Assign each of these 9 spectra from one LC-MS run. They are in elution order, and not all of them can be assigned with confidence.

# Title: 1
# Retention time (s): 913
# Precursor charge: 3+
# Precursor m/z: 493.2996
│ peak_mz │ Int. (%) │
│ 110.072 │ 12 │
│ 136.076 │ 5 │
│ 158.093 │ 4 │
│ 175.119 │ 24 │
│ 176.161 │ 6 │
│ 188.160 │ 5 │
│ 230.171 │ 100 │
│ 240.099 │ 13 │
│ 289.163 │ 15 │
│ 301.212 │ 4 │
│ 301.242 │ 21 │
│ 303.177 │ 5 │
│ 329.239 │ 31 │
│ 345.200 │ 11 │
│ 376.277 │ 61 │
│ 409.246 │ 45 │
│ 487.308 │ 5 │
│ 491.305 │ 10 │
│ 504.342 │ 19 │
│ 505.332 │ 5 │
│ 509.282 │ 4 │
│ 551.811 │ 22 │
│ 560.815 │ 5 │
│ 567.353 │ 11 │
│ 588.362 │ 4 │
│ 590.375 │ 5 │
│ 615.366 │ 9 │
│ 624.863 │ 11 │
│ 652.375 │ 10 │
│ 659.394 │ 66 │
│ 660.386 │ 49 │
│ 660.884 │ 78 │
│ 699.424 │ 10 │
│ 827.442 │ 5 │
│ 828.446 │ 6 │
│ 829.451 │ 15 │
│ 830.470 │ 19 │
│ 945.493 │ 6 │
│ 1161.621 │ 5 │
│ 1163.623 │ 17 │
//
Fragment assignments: 376.277 -> y(1), 491.305 -> y(2), 590.375 -> y(3), 567.353 -> y(6)²⁺, 345.200 -> b(1), 409.246 -> b(3)²⁺, 551.811 -> b(6)²⁺, 230.171 -> tag ion
Peptide candidates:
  [TMT6plex]-DK[TMT6plex]DAVDK[TMT6plex] (confidence 0.80)

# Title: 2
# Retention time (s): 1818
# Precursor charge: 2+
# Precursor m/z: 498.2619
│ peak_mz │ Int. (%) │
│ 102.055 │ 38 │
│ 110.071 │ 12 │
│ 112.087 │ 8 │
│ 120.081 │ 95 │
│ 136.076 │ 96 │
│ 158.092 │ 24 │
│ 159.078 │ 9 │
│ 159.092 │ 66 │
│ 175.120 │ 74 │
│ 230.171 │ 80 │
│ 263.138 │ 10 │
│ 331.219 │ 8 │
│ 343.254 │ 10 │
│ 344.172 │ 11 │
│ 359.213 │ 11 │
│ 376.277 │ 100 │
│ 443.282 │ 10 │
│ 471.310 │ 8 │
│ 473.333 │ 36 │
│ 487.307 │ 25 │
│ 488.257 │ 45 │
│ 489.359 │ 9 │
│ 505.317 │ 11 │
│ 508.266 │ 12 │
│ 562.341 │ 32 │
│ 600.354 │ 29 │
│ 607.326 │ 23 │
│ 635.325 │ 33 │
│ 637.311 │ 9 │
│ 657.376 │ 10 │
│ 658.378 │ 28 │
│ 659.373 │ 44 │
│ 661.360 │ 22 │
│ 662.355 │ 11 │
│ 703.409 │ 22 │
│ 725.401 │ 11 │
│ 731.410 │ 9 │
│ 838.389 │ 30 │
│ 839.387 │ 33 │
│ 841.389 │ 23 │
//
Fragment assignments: nothing assigned
Peptide candidates: no peptide assigned

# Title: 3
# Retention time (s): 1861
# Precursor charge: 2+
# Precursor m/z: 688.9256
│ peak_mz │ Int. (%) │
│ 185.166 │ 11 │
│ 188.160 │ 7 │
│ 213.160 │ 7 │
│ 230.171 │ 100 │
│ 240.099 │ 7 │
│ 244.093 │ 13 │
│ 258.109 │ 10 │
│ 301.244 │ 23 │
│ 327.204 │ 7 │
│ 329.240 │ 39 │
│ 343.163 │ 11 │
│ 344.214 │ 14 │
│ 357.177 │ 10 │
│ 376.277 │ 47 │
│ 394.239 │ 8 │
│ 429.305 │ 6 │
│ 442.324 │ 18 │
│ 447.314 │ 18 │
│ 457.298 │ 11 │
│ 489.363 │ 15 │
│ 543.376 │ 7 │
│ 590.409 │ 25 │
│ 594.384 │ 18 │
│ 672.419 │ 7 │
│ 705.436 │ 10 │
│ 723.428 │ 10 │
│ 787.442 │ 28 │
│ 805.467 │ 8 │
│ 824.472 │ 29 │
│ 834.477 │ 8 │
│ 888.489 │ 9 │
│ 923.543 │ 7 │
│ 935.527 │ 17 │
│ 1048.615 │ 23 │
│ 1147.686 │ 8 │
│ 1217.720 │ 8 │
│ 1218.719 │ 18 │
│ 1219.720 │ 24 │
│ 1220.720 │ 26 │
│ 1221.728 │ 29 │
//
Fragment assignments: 376.277 -> y(1), 590.409 -> y(3), 935.527 -> y(6), 1048.615 -> y(7), 329.240 -> b(1), 442.324 -> b(2), 787.442 -> b(5), 301.244 -> a(1), 230.171 -> tag ion
Peptide candidates:
  [TMT6plex]-VLSEELTK[TMT6plex] (confidence 0.30)
  [TMT6plex]-VLSEETLK[TMT6plex] (confidence 0.05)
The order of two neighbouring residues is in doubt.

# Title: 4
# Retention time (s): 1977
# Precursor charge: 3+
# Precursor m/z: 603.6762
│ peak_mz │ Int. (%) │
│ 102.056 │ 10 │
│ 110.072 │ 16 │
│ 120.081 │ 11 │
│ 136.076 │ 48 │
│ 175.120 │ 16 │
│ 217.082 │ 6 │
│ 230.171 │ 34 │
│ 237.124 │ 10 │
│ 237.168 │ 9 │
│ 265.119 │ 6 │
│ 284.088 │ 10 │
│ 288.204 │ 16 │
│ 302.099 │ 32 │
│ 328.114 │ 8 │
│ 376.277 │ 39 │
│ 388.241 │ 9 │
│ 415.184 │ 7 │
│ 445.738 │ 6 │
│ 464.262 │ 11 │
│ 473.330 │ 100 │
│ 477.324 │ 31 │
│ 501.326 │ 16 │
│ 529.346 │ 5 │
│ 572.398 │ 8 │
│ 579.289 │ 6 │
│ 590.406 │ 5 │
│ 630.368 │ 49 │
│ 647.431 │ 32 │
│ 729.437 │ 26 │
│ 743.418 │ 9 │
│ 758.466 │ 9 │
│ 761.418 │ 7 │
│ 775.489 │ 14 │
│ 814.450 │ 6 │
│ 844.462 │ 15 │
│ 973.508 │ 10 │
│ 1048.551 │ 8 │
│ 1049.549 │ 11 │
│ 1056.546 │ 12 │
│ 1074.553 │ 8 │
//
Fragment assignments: nothing assigned
Peptide candidates: unassigned

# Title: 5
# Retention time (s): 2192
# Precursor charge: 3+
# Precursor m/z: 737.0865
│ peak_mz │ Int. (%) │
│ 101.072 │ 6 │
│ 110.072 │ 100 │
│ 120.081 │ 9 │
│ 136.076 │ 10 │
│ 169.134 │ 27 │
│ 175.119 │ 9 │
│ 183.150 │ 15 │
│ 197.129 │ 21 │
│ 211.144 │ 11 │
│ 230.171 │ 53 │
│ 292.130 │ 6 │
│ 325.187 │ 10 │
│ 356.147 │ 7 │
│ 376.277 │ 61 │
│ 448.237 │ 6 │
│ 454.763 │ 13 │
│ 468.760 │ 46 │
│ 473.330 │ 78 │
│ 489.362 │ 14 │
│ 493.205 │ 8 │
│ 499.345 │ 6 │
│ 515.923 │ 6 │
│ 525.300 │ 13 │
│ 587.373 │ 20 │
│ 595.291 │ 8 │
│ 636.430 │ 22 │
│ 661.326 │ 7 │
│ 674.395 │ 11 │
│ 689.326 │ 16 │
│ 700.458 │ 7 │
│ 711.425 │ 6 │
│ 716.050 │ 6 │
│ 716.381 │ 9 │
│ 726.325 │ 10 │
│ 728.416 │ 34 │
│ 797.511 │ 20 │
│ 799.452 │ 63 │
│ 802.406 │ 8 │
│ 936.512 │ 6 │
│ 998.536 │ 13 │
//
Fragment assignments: nothing assigned
Peptide candidates: no reliable match

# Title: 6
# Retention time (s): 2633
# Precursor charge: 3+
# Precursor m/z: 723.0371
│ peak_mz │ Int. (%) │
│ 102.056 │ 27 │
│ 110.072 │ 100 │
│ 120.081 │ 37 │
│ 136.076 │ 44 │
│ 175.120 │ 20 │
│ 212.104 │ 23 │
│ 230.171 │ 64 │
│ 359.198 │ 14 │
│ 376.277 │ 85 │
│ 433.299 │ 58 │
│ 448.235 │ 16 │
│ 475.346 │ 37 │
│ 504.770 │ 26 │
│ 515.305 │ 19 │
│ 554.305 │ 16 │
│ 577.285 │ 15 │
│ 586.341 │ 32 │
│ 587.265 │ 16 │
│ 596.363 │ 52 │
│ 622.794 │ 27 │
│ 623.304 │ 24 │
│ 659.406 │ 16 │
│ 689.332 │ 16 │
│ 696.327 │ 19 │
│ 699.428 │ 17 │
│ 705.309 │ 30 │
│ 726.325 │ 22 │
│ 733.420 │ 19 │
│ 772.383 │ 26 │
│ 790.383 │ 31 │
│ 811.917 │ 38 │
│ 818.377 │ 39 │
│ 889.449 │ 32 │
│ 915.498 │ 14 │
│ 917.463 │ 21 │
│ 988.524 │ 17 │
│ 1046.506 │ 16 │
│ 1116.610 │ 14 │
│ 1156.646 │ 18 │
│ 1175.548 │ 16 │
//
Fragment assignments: nothing assigned
Peptide candidates: no peptide assigned
Part of the spectrum fits: [TMT6plex]-AC[Carbamidomethyl]DELVEEMEHYGK[TMT6plex] (3+), giving 376.277 -> y(1), 433.299 -> y(2), 596.363 -> y(3), 705.309 -> b(4), 733.420 -> y(4), 917.463 -> b(6), 1046.506 -> b(7), 1175.548 -> b(8)

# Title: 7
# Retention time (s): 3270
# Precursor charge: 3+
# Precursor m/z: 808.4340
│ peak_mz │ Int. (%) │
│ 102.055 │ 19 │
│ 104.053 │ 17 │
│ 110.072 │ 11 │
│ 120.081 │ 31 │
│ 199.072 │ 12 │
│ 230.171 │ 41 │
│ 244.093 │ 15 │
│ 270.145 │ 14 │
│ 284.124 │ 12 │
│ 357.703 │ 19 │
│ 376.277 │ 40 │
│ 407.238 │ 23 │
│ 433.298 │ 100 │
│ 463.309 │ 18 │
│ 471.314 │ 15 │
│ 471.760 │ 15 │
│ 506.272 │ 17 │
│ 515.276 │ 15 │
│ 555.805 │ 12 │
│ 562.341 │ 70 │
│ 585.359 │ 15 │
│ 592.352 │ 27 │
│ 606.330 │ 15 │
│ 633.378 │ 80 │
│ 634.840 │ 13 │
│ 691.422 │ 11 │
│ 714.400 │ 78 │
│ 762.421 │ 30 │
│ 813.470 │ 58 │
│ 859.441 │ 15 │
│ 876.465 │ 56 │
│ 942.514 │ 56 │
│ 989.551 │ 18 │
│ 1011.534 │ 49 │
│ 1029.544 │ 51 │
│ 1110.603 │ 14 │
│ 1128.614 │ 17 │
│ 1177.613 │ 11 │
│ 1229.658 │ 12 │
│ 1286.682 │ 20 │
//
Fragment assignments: nothing assigned
Peptide candidates: no reliable match

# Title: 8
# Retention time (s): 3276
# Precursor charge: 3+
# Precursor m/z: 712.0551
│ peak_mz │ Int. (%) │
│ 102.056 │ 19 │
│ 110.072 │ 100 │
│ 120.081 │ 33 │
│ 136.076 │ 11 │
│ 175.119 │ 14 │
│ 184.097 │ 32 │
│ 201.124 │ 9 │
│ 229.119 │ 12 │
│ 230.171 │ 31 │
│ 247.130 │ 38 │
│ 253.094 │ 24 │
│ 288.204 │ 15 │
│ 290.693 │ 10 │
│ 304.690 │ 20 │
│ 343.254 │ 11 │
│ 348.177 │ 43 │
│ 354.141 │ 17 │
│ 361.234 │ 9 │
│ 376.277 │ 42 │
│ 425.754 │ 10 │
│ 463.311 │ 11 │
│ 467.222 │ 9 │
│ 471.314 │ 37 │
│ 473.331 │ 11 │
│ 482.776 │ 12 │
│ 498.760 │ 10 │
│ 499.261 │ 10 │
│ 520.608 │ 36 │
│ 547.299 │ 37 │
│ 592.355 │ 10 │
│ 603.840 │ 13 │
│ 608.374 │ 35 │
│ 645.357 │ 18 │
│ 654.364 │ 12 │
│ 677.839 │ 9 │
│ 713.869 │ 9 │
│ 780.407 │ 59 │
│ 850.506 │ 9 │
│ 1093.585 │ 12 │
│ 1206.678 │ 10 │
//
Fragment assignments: nothing assigned
Peptide candidates: no reliable match

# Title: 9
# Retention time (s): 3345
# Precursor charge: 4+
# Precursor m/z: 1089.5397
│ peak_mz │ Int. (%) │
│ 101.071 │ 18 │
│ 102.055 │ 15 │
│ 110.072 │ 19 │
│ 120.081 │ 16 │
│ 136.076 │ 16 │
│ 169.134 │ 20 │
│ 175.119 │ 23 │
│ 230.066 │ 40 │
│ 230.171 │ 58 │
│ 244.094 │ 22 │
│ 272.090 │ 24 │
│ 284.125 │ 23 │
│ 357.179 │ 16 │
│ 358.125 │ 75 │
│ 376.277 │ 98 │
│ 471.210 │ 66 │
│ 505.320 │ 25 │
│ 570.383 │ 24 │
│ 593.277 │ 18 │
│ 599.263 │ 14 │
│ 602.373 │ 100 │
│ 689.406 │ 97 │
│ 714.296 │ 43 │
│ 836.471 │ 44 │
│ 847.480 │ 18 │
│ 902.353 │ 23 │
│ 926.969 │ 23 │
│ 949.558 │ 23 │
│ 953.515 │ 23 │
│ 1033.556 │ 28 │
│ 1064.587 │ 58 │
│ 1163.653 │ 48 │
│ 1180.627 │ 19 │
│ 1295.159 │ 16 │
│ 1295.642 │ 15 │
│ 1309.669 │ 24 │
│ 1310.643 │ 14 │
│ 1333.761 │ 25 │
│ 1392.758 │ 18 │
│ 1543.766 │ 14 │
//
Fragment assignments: nothing assigned
Peptide candidates: none found

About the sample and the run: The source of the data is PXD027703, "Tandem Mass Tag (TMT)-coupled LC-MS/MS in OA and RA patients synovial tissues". Taxon: Homo sapiens. Experimental condition: run type: fraction series; material: synovial tissue; mixed groups: rheumatoid arthritis pools and osteoarthritis pools; extract: high pH reversed-phase peptide fraction. The sample was digested using trypsin. MS2 spectra: HCD, acquired on Q Exactive.